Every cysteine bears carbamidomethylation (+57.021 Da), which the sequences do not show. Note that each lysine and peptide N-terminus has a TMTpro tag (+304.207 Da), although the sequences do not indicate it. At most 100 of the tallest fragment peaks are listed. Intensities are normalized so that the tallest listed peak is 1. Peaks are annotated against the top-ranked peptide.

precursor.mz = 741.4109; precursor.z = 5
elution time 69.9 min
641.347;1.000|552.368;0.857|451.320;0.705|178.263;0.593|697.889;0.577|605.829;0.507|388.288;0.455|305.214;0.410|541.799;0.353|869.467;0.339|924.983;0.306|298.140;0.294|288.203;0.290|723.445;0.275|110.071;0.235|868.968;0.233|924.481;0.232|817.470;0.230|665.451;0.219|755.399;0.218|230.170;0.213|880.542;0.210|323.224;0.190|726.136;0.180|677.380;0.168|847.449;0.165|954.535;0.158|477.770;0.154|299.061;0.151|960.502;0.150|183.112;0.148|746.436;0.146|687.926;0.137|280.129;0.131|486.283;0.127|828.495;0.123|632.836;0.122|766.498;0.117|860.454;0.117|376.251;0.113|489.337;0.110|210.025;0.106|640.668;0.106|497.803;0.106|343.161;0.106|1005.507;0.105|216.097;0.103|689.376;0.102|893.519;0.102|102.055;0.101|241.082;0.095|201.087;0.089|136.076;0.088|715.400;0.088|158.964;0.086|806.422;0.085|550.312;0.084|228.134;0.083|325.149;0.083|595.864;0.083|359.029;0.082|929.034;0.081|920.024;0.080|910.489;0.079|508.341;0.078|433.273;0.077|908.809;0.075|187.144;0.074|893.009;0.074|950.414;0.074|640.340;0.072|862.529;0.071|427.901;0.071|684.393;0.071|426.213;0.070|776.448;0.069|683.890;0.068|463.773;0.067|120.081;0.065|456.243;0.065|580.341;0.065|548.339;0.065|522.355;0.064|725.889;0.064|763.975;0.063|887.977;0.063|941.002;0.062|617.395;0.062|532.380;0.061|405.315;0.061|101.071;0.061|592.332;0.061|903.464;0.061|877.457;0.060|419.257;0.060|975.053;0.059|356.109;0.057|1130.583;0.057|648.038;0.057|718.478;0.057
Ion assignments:
641.347  b9^2
552.368  y2
451.320  y1
697.889  b10^2
605.829  b8^2
305.214  tag ion
541.799  b7^2
924.983  b14^2+i
110.071  imm H
924.481  b14^2
817.470  b5
665.451  y3
755.399  b11^2
880.542  y5
677.380  EDK internal
954.535  b6
477.770  b6^2
746.436  b4
828.495  y9^2
632.836  b9-17^2
766.498  y4
860.454  b13^2
376.251  b1
489.337  b2
216.097  NT internal
689.376  b10-17^2
102.055  imm E
201.087  EA internal
806.422  EEDK internal
920.024  y11-17^2
908.809  b19^3
893.009  y10^2
862.529  y5-18
776.448  EDKV internal
548.339  DK internal
763.975  y8^2
617.395  b3
532.380  KV internal
101.071  imm Q
Peptide: ALQEAHQQALDD(-h2o)LQAEEDKVNTLTK (75%); ALQEAHQQALD(-h2o)DLQAEEDKVNTLTK (10%)
These differ only in where the modification sits.
Precursor neutral mass: 3702.018 Da

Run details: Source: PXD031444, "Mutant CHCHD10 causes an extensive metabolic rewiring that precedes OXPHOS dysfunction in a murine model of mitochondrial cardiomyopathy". Species of origin: Mus musculus. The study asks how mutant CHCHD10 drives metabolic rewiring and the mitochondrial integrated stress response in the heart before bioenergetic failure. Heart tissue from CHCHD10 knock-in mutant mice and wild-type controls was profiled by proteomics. The sample: material: heart. Proteolysis: trypsin. Setup: Orbitrap Fusion Lumos, HCD.